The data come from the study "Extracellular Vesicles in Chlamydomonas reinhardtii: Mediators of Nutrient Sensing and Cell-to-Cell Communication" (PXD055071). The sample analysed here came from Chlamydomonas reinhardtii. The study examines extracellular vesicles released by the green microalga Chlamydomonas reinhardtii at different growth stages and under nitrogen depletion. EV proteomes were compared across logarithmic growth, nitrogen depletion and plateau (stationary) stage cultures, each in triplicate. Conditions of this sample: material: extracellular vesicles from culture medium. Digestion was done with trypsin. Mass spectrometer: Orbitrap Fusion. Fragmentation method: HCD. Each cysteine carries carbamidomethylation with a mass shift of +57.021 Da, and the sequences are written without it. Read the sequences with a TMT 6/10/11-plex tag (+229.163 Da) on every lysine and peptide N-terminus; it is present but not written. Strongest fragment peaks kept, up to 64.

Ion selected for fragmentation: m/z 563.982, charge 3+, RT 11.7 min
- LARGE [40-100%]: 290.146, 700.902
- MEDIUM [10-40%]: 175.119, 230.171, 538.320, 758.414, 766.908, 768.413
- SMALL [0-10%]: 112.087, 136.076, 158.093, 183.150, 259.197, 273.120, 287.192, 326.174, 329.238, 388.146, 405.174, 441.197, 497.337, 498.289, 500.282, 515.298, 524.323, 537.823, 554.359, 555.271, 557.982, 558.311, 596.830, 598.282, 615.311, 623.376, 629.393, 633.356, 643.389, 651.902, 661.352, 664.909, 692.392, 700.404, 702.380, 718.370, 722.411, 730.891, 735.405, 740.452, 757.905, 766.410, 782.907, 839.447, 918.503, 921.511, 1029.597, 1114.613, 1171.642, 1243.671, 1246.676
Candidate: GPNYGKPIDDR (99%)
Explained intensity: 68% | Bond coverage: 8 of 10 | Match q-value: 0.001
Assigned peaks: 175.119 is y1, 290.146 is y2, 405.174 is y3, 615.311 is y5, 1029.597 is y7, 515.298 is y7²⁺, 596.830 is y8²⁺, 702.380 is y10²⁺, 287.192 is b1, 498.289 is b3, 661.352 is b4, 718.370 is b5, 538.320 is b6²⁺, 643.389 is b8²⁺, 700.902 is b9²⁺, 758.414 is b10²⁺, 158.093 is y1-NH3, 273.120 is y2-NH3, 388.146 is y3-NH3, 598.282 is y5-NH3, 692.392 is b9-NH3²⁺, 259.197 is a1, 633.356 is a4, 557.982 is prec-H2O³⁺, 558.311 is prec-NH3³⁺, 326.174 is internal PID, 441.197 is internal PIDD, 112.087 is imm R-NH3, 136.076 is imm Y, 230.171 is whole tag